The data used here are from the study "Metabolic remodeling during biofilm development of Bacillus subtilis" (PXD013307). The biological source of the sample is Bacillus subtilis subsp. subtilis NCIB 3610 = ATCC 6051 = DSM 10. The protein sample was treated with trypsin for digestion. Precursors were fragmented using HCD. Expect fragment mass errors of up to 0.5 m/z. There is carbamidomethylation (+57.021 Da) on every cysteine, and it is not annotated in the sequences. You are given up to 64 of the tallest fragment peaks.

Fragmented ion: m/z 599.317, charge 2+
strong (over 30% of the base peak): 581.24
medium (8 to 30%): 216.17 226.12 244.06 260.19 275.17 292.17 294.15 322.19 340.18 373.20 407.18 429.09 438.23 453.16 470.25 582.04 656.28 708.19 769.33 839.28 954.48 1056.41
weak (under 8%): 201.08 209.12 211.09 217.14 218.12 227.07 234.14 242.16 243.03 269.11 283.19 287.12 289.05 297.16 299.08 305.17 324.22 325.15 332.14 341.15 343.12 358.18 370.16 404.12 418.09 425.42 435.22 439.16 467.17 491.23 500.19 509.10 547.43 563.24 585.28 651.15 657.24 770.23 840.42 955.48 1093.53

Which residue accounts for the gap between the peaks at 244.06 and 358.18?
Peak-to-peak difference 114.12; matches asparagine (N), residue mass 114.04.

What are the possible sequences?
NENAIAFYKK
Conf.: secure, 99%
Other candidates: none

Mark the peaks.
{"y2": 275.17, "y3": 438.23, "y4": 585.28, "y5": 656.28, "y6": 769.33, "y8": 954.48, "b2": 244.06, "b3": 358.18, "b4": 429.09, "b2-H2O": 226.12, "b3-H2O": 340.18, "a2": 216.17, "y3 isotope": 439.16, "y5 isotope": 657.24, "y6 isotope": 770.23, "y8 isotope": 955.48}

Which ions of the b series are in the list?
b2, b3 and b4.